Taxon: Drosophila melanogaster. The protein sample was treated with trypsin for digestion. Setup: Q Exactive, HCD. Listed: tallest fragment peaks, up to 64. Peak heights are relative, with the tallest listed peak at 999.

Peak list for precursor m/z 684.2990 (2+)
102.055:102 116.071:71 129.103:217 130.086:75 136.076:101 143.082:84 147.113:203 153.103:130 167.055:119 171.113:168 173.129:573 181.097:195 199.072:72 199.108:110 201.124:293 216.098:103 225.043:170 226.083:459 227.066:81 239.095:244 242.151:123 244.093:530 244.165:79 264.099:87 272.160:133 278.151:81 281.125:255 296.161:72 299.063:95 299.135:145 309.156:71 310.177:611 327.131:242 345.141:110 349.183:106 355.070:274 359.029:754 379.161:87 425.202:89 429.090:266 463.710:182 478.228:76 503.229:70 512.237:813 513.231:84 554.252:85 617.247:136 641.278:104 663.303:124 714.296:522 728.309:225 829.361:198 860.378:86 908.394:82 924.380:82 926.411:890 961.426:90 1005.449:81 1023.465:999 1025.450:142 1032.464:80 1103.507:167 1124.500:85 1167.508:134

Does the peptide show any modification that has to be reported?
No modification to report.

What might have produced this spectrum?
  ENTPPTSSEDYK: very strong

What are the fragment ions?
y9 = 1023.465; y8 = 926.411; y9^2+ = 512.237; y2 = 310.177; b2 = 244.093; b2-H2O = 226.083; b3-H2O = 327.131; y6 = 728.309; y1-H2O = 129.103; y1 = 147.113; y7 = 829.361; internal TP-H2O = 181.097; y8^2+ = 463.710; internal TP-CO = 171.113; internal PTSSED = 617.247; b3 = 345.141; internal TP = 199.108; y5 = 641.278; a2 = 216.098; a1 = 102.055; immonium Y = 136.076; y3 = 425.202; y4 = 554.252; y8-H2O = 908.394; b2-NH3 = 227.066; y9-H2O = 1005.449; internal TPP-H2O = 278.151; y1-NH3 = 130.086; internal TPP = 296.161; y9-H2O^2+ = 503.229

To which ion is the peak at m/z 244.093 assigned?
Ion b2 is the peak at m/z 244.093: the first 2 residues (EN), charge 1+.

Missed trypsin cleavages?
Zero.